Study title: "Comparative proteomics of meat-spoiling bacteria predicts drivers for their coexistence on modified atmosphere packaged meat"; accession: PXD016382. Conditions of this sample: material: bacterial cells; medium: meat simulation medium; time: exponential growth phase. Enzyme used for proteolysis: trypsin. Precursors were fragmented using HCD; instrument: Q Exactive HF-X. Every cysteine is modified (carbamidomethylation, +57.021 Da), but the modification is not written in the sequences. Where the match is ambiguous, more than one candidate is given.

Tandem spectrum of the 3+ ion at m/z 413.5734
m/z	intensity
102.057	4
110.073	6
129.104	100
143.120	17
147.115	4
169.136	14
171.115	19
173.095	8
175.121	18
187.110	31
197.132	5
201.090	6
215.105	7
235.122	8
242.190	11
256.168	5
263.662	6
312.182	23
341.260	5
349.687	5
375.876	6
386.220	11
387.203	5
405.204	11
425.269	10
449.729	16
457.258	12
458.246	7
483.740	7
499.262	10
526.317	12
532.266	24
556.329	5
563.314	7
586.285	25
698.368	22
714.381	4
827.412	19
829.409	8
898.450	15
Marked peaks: 175.12: y1 +R | 312.18: y2 +H | 425.27: y3 +I | 526.32: y4 +T | 263.66: y4++ | 698.37: y6 +GD | 349.69: y6++ | 827.41: y7 +E | 898.45: y8 +A | 449.73: y8++ | 499.26: y9++ +V | 563.31: y10++ +K | 375.88: y10+++ | 242.19: b2 +LK | 341.26: b3 +V | 405.20: y7-H2O++ | 102.06: Imm-E | 110.07: Imm-H
Proposed sequence: LKVAEGDTIHR
Est. probability: 0.99
Precursor error: +16.5 ppm
Intensity explained: 38%
Bonds covered: 9 of 10
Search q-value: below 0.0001
Protein: DNA-directed RNA polymerase subunit beta' (rpoC, A0A2R7ZTM7)
Organism: Carnobacterium divergens
Probable second peptide in the scan: RPGSMGPVAPNR (3+, m/z 413.56): 386.22: y3 | 457.26: y4 | 556.33: y5 | 586.29: b6